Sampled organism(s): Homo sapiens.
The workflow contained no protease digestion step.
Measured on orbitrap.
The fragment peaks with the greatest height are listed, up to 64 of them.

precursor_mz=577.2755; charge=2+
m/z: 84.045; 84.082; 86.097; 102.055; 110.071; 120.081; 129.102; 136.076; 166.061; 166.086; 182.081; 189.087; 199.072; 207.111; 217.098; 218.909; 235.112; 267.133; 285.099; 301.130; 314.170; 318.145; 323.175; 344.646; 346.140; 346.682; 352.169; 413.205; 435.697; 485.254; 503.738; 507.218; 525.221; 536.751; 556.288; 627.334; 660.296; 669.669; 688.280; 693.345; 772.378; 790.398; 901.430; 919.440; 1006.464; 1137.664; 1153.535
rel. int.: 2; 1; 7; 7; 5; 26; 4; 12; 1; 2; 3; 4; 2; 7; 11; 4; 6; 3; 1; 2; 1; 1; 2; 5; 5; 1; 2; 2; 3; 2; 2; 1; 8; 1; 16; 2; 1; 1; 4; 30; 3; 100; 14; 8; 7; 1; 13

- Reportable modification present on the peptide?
  The answer is no.

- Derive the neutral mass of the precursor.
  Computed: 1152.536 Da. Method: (m/z − 1.00728) × 2.

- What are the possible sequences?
  FSEPHARFY (almost certain, 99%)

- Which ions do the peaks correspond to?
  84.045: immonium E-H2O; 102.055: immonium E; 110.071: immonium H; 120.081: immonium F; 136.076: immonium Y; 182.081: y1; 207.111: a2; 217.098: b2-H2O; 235.112: b2; 346.140: b3-H2O; 413.205: b7²⁺; 485.254: y3; 503.738: y8²⁺; 556.288: y4; 693.345: y5; 790.398: y6; 901.430: y7-H2O; 919.440: y7; 1006.464: y8; 1153.535: precursor

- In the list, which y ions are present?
  y1, y3, y4, y5, y6, y7 and y8.

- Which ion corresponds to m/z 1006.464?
  Ion: y8. m/z: 1006.464. Corresponds to the last 8 residues (SEPHARFY), charge 1+.